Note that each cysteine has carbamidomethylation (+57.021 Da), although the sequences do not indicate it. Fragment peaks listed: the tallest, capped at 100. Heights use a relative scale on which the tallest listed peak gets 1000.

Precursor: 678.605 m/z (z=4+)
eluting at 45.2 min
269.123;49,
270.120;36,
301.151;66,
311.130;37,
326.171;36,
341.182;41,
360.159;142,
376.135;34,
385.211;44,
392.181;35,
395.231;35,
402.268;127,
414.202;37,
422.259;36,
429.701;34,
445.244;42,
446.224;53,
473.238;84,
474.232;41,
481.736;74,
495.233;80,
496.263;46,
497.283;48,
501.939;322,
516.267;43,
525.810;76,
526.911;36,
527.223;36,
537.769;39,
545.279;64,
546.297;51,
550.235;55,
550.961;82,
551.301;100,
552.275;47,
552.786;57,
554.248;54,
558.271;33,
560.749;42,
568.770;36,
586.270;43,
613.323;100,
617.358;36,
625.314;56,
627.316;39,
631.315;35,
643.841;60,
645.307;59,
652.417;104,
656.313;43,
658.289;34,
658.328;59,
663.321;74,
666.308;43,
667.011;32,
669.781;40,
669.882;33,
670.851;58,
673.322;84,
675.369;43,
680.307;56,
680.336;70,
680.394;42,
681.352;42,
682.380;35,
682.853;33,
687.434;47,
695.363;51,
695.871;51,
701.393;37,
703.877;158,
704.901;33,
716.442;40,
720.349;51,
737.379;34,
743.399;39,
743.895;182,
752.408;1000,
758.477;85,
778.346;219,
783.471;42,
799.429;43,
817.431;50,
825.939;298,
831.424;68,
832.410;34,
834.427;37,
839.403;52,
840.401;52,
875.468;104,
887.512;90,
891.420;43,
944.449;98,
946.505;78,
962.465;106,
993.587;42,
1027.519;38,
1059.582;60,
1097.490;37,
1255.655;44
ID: MMSSLLDLAVFPGNQGGPLMHIIAAK
Conf.: 0.99
Formula: C121H199N31O33S3; Explained intensity: 47%; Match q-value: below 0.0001; From protein: Serine hydroxymethyltransferase (glyA, A0A444W036); Precursor neutral mass: 2710.391 Da
Annotation: 752.408: y15++; 501.939: y15+++; 825.939: y16++; 778.346: b7; 743.895: y15-NH3++; 703.877: y14++; 402.268: y4; 962.465: b9; 652.417: y6; 875.468: y17++; 944.449: b9-H2O; 550.961: y16+++; 525.810: y10++; 663.321: b6; 645.307: b6-H2O; 550.235: b5; 695.871: y14-NH3++ isotope; 695.363: y14-NH3++; 817.431: y16-NH3++; 269.123: int. PGN; 675.369: y13++; 891.420: b8; 993.587: y9

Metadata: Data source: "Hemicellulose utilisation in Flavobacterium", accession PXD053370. Sample origin: Flavobacterium sp. F52. The protease used was trypsin. Analysis was carried out on Orbitrap Fusion.